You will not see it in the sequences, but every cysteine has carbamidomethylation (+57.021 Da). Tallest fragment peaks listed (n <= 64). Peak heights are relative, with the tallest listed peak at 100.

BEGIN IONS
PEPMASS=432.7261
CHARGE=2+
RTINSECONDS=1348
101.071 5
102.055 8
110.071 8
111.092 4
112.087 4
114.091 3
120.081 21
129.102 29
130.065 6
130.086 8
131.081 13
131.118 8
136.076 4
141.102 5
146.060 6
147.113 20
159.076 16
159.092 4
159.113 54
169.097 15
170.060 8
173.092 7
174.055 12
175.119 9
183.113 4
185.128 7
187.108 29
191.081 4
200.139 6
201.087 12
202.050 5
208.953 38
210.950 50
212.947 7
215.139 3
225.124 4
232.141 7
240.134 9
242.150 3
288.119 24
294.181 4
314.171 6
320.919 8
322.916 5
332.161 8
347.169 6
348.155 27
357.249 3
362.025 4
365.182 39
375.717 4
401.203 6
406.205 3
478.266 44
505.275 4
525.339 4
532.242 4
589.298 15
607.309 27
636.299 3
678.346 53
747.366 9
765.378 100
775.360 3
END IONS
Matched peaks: y1 +K = 147.113, y2 +W(diox) = 365.182, y3 +I = 478.266, y4 +E = 607.309, y5 +A = 678.346, y6 +S = 765.378, b2 +VS = 187.108, y1-H2O = 129.102, y1-NH3 = 130.086, y2-H2O = 347.169, y2-NH3 = 348.155, y4-H2O = 589.298, y6-H2O = 747.366, b2-H2O = 169.097, b3-H2O = 240.134, a2 = 159.113, int SA-CO = 131.081, int SA = 159.076, int AE-CO = 173.092, int AE = 201.087, int SAE = 288.119, int AEI = 314.171, int IW(diox) = 332.161, int SAEI = 401.203, int AEIW(diox) = 532.242, E immonium = 102.055, W immonium = 159.092
Peptide candidates: {"VSAEIW(diox)K": 0.45, "VSAELW(diox)K": 0.45}
The I/L forms fit the peaks equally well.

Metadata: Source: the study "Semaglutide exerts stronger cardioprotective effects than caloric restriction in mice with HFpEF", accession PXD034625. The sample was obtained from Mus musculus. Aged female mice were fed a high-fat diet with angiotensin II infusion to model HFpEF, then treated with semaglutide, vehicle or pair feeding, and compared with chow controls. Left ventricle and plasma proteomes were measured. Protein digestion was performed with trypsin. Fragmentation type: HCD.